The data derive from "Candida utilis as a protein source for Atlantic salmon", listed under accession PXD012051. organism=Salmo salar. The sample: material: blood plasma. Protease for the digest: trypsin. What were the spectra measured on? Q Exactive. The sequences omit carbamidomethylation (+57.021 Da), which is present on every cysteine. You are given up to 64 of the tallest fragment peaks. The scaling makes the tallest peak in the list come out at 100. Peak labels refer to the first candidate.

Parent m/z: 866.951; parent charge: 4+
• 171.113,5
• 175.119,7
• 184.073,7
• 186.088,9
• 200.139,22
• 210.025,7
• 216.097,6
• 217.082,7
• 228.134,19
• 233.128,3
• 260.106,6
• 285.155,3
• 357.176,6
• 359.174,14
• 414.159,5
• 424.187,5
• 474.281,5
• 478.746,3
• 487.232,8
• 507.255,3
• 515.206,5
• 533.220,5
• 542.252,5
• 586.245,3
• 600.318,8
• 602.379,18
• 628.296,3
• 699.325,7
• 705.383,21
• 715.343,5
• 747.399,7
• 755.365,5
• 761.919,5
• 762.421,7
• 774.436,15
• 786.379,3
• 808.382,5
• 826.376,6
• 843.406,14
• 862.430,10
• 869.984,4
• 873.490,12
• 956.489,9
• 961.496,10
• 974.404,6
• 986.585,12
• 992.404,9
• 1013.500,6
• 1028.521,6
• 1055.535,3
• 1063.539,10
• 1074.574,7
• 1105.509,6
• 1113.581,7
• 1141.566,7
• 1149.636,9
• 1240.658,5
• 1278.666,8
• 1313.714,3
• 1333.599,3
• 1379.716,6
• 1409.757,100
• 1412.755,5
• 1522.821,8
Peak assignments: 175.119 is y1, 474.281 is y3, 602.379 is y4, 774.436 is y6, 873.490 is y7, 986.585 is y8, 1149.636 is y9, 1409.757 is y11, 705.383 is y11^2+, 1522.821 is y12, 761.919 is y12^2+, 1063.539 is y18^2+, 228.134 is b2, 359.174 is b3, 487.232 is b4, 600.318 is b5, 715.343 is b6, 786.379 is b7, 843.406 is b8, 956.489 is b9, 1013.500 is b10, 1141.566 is b11, 826.376 is b8-NH3, 200.139 is a2, 171.113 is GL internal, 186.088 is GQ internal, 216.097 is SQ internal, 217.082 is TD internal, 260.106 is MQ internal, 285.155 is GQV internal, 357.176 is QID internal, 424.187 is PYY internal, 762.421 is y12^2+ iso1
Peptide call: NLMQIDAGLGQVVATDTSQIPYYLVGDKWIR
Conf.: almost certain
Mods: none | Calculated mass: 3463.7810 Da | Share of listed intensity explained: 70% | Bonds covered: 20 of 30 | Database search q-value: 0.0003 | Residues whose order the peaks leave open: N1-L2, A14-Q19, P21-Y22, G26-D27, W29-I30